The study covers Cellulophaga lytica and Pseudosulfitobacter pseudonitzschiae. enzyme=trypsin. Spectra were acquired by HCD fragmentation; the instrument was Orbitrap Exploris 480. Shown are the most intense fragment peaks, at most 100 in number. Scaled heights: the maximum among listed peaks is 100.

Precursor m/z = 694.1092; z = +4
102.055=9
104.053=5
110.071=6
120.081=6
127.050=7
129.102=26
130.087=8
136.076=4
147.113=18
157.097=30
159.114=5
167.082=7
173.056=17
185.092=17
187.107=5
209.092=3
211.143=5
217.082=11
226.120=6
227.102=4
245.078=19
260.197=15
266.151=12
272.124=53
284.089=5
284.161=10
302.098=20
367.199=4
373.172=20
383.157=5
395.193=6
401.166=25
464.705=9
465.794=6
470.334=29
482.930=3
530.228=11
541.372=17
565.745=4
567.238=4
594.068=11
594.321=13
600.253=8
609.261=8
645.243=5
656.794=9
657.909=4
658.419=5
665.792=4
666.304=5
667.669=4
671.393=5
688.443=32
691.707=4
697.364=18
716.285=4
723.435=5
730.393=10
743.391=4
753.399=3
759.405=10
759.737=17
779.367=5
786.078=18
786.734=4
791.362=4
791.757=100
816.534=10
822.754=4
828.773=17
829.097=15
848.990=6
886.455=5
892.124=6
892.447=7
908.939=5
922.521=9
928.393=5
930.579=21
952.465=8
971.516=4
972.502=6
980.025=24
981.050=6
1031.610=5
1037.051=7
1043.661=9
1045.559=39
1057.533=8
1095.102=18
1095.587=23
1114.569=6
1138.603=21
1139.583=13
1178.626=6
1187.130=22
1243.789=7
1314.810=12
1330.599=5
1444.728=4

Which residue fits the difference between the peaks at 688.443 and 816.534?
Gap: 128.091 | Match: lysine (K) | Residue mass: 128.095

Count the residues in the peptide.
Residues: 25.

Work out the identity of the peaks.
147.113: y1 +K, 260.197: y2 +I, 470.334: y4 +PI, 541.372: y5 +A, 688.443: y6 +F, 816.534: y7 +K, 930.579: y8 +N, 465.794: y8(2+), 1043.661: y9 +I, 1243.789: y11 +SL, 1314.810: y12 +A, 657.909: y12(2+), 723.435: y13(2+) +M, 848.990: y15(2+) +NH, 922.521: y16(2+) +F, 980.025: y17(2+) +D, 1045.559: y18(2+) +M, 697.364: y18(3+), 1095.102: y19(2+) +V, 730.393: y19(3+), 1138.603: y20(2+) +S, 759.405: y20(3+), 1187.130: y21(2+) +P, 791.757: y21(3+), 892.124: y24(3+) +GDE, 157.097: b2 +VG, 272.124: b3 +D, 401.166: b4 +E, 130.087: y1-NH3, 971.516: y17-NH3(2+), 1037.051: y18-NH3(2+), 1178.626: y21-NH3(2+), 383.157: b4-H2O, 567.238: b6-H2O, 666.304: b7-H2O, 129.102: a2, 373.172: a4, 159.114: SV-CO internal, 167.082: PS-H2O internal, 173.056: GD internal, 185.092: PS internal, 187.107: SV internal, 209.092: EP-H2O internal, 211.143: PI internal, 217.082: DE-CO internal, 227.102: EP internal, 245.078: DE internal, 266.151: PSV-H2O internal, 284.089: GDE-H2O internal, 284.161: PSV internal, 302.098: GDE internal, 530.228: PSVMD internal, 102.055: imm E, 104.053: imm M, 110.071: imm H, 120.081: imm F, 759.737: y20(3+)+i

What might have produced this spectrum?
- VGDEPSVMDFNHMASLINKFAPIIK (confidence 0.99)